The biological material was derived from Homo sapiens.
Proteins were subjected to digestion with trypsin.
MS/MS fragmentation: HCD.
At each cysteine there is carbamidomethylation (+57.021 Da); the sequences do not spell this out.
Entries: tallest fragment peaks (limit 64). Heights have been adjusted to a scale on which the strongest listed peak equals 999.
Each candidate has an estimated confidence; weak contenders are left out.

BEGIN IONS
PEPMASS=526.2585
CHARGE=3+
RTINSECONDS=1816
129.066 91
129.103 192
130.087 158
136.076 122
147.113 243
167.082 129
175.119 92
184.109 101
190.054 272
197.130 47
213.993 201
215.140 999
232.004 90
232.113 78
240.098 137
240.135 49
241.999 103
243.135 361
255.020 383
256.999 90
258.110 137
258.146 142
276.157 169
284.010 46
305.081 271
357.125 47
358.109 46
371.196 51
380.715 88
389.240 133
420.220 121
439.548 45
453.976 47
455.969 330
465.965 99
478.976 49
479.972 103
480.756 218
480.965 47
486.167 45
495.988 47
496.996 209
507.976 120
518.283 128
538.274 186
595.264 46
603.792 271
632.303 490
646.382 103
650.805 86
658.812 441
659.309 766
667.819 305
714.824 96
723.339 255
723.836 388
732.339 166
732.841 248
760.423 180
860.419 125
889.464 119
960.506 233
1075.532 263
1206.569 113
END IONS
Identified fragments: y1-H2O 129.103, y1-NH3 130.087, y1 147.113, a2 215.140, internal-EQ-H2O 240.098, b2 243.135, internal-EQ 258.110, y2-H2O 258.146, y2 276.157, b3 371.196, y6^2 380.715, y3 389.240, y8^2 480.756, y4 518.283, y9^2 538.274, y10^2 603.792, y5 646.382, y11-H2O^2 658.812, y11-NH3^2 659.309, y11^2 667.819, y12-H2O^2 723.339, y12-NH3^2 723.836, y12^2 732.339, y12^2 iso1 732.841, y6 760.423, y7 889.464, y8 960.506, y9 1075.532, y10 1206.569
Call: LEQMDAENKELEK
Confidence in the match: 99%
Chemical formula: C65H109N17O26S
Theoretical neutral mass: 1575.7450 Da
Intensity explained: 62%
Bond coverage: 12 of 12
Source protein: Protein BCAP (ODF2L, Q9ULJ1)
Protein positions: 537-549
Taxon: Homo sapiens
Stretches of unproven order: none